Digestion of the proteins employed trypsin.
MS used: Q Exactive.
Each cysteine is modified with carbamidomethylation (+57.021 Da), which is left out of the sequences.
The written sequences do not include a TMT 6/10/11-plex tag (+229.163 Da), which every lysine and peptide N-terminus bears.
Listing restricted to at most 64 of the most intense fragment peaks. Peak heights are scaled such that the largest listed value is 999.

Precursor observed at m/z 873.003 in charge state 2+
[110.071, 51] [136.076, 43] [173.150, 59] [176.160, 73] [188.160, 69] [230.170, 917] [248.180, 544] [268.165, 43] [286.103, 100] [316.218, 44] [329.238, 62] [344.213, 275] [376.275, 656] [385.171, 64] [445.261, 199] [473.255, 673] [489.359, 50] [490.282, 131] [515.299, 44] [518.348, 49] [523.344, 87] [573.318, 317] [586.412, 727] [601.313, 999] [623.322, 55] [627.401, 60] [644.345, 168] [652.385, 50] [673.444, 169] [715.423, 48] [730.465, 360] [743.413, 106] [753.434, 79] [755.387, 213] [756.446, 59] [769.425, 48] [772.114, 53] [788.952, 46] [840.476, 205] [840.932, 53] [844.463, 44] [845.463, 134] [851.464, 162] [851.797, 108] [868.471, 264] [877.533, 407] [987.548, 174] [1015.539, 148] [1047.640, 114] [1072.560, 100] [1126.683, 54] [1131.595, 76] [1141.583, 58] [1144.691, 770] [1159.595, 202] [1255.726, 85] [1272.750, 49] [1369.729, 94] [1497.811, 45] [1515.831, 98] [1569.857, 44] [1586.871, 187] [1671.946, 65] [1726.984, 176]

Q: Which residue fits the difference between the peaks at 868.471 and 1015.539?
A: The peaks are 147.068 apart, matching phenylalanine (F) with residue mass 147.068.

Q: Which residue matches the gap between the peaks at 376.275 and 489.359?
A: The gap amounts to 113.084; the matching residue is leucine or isoleucine (L/I) at residue mass 113.084.

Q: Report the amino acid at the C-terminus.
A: K = lysine.

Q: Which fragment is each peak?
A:
  230.170 cleaved tag
  268.165 internal-PGI
  316.218 a1
  344.213 b1
  376.275 y1
  445.261 a2
  473.255 b2
  489.359 y2
  573.318 a3
  586.412 y3
  601.313 b3
  673.444 y4
  730.465 y5
  755.387 b5
  840.476 a6
  868.471 b6
  877.533 y6
  987.548 a7
  1015.539 b7
  1047.640 y8
  1072.560 b8
  1126.683 y9-H2O
  1131.595 a9
  1141.583 b9-H2O
  1144.691 y9
  1159.595 b9
  1255.726 y10-NH3
  1272.750 y10
  1369.729 b11

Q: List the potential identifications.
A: NEQPGIFGSPIK
How sure: 99%